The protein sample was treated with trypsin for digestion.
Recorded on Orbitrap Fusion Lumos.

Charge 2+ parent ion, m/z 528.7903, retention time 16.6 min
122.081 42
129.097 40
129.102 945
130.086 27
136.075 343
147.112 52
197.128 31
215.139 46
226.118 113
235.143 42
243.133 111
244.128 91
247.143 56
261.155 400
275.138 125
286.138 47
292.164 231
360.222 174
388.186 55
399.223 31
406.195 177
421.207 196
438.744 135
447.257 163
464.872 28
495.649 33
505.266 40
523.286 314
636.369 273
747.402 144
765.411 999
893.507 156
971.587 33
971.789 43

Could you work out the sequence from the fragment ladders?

From precursor m/z 528.7903 and charge 2+, the neutral mass comes to 1055.566 Da.

Stepping through the y ions from the C-terminus, beginning from water plus a proton (19.018):
y1 147.112: +128.094 = K
y2 261.155: +114.043 = N
y3 360.222: +99.067 = V
y4 523.286: +163.064 = Y
y5 636.369: +113.083 = L/I
y6 765.411: +129.042 = E
y7 893.507: +128.096 = K
From the final y ion to the full peptide (MH+): 163.07 = Y

b series read N-terminus first; origin at a proton (1.007):
b2 292.164: +291.157 = possibly K + Y
b3 421.207: +129.043 = E

Peptide match YKEIYVNK; calc. mass 1055.565 Da. The steps do not tell L from I, so the letters chosen there are not shown by the ladders.

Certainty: 0.99
Identified fragments: {"y1-H2O": 129.102, "y1-NH3": 130.086, "imm Y": 136.075, "y1": 147.112, "internal-EI-CO": 215.139, "internal-EI": 243.133, "y2-NH3": 244.128, "y2": 261.155, "b2-NH3": 275.138, "b2": 292.164, "y3": 360.222, "internal-EIY-H2O": 388.186, "internal-EIY": 406.195, "b3": 421.207, "y7-NH3^2": 438.744, "y7^2": 447.257, "internal-EIYV": 505.266, "y4": 523.286, "y5": 636.369, "y6-H2O": 747.402, "y6": 765.411, "y7": 893.507}